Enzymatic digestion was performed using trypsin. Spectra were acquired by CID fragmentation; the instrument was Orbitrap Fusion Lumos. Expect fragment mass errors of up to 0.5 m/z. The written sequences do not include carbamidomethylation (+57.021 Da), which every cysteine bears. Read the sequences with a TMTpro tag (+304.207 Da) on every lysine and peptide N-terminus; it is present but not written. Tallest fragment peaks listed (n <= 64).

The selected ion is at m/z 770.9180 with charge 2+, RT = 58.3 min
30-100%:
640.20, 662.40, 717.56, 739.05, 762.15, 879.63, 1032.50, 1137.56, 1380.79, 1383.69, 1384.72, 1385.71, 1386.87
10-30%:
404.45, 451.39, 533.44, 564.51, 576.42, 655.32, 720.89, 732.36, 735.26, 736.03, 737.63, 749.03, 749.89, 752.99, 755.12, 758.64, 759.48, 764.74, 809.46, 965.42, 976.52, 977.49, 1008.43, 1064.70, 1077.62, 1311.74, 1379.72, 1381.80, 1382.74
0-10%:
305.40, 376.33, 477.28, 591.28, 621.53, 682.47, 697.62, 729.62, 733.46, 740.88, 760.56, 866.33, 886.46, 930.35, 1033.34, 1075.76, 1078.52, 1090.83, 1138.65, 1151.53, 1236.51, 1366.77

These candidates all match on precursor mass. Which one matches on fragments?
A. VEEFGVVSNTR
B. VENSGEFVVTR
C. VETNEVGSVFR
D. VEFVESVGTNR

A, i.e. VEEFGVVSNTR. Matching b and y ions: 15 for A, 6 for B, 7 for C and 7 for D.

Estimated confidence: confident
Interpreted peaks:
a1+: 376.33
b1+: 404.45
y4+: 477.28
b2+: 533.44
y5+: 576.42
b3+: 662.40
y7+: 732.36
y7+ isotope: 733.46
p-H2O++: 762.15
b4+: 809.46
b5+: 866.33
y8+: 879.63
b6+: 965.42
y9+: 1008.43
b7+: 1064.70
y10+: 1137.56
y10+ isotope: 1138.65
b8+: 1151.53
b10+: 1366.77